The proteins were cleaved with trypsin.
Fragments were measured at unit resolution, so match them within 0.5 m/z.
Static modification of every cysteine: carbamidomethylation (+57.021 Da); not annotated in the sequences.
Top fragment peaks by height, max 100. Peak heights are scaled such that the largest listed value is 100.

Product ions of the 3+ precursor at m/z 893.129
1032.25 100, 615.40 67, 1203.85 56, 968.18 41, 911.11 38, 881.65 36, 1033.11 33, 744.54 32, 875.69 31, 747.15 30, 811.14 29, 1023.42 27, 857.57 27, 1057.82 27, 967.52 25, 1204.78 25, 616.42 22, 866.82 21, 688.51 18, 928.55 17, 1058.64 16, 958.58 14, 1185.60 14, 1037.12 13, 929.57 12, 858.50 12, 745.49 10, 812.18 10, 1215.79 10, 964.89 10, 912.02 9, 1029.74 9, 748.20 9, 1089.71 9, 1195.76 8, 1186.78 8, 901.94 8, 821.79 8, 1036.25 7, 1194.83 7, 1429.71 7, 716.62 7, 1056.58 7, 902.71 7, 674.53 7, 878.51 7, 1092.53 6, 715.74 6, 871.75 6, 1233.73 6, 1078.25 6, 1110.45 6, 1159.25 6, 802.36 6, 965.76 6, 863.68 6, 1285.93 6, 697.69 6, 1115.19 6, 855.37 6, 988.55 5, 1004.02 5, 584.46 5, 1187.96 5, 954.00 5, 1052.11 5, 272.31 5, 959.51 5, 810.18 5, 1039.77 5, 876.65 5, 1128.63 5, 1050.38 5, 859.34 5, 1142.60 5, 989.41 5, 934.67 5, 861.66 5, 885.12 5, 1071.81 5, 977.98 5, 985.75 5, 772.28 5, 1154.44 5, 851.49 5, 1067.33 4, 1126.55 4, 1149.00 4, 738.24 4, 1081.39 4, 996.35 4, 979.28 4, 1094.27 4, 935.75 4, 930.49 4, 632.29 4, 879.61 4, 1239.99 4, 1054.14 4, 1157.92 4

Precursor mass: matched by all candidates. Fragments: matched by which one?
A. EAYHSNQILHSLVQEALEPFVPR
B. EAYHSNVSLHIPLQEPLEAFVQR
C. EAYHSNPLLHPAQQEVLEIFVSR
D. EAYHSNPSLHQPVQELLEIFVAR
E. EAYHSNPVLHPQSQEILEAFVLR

Chosen: A (EAYHSNQILHSLVQEALEPFVPR).

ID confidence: near certain
Assigned peaks:
  272.31 y2 +PR
  615.40 y5 +PFV
  744.54 y6 +E
  857.57 y7 +L
  928.55 y8 +A
  1057.82 y9 +E
  1185.60 y10 +Q
  988.55 y17++
  1056.58 b9
  747.15 b13++
  811.14 b14++ +Q
  875.69 b15++ +E
  911.11 b16++ +A
  967.52 b17++ +L
  1032.25 b18++ +E
  1203.85 b21++ +PFV
  901.94 b16-H2O++
  958.58 b17-H2O++
  688.51 b12-H2O++ or b18+++
  866.82 b15-H2O++ or b15-NH3++
  1023.42 b18-H2O++ or b18-NH3++
  616.42 y5 iso1
  745.49 y6 iso1
  858.50 y7 iso1
  929.57 y8 iso1
  1058.64 y9 iso1
  1186.78 y10 iso1